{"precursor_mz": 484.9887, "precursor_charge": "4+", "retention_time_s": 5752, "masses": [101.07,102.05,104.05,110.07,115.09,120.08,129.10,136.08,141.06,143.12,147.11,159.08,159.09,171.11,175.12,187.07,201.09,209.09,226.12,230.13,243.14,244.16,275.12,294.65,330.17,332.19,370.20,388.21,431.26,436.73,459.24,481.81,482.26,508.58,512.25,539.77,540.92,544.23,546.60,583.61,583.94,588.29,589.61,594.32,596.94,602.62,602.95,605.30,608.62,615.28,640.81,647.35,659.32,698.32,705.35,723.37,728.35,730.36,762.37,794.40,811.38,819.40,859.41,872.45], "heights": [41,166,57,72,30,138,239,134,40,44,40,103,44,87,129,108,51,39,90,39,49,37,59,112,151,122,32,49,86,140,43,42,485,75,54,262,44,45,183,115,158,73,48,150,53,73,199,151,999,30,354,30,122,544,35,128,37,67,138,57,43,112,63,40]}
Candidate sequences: {"IGENKDAMDGWFRLER": "99%"}
Calculated monoisotopic mass: 1935.9261 Da
Precursor error: -0.2 ppm
Share of listed intensity explained: 57%
Measured neutral mass: 1935.926 Da
Order not shown by the fragments: G10-E15
Matched peaks: 608.62 y15^3, 698.32 y11^2, 482.26 y7^2, 640.81 y10^2, 539.77 y8^2, 546.60 y13^3, 102.05 immonium E, 605.30 y9^2, 762.37 y12^2, 120.08 immonium F, 175.12 y1, 819.40 y13^2, 187.07 internal GE, 159.08 internal GE-CO, 171.11 b2, 508.58 y12^3, 104.05 immonium M, 243.14 internal NK, 589.61 y14^3, 143.12 a2, 159.09 immonium W, 728.35 b7
Probable second peptide in the scan: HHLAEAAEYVGQK (3+), giving 147.11 y1, 275.12 b2, 332.19 y3, 388.21 b3, 431.26 y4, 459.24 b4, 588.29 b5, 594.32 y5, 659.32 b6, 730.36 b7, 794.40 y7, 859.41 b8

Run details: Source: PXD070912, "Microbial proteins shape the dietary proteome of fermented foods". Metaproteomic survey of 17 fermented foods, each analysed in triplicate, to measure how much microbial protein contributes to the food proteome. This subset holds three tempeh runs. Sample details: material: tempeh; extract: SDS lysate, S-Trap tryptic peptides. Protein digestion was performed with trypsin. Instrument: Orbitrap Exploris 480, HCD.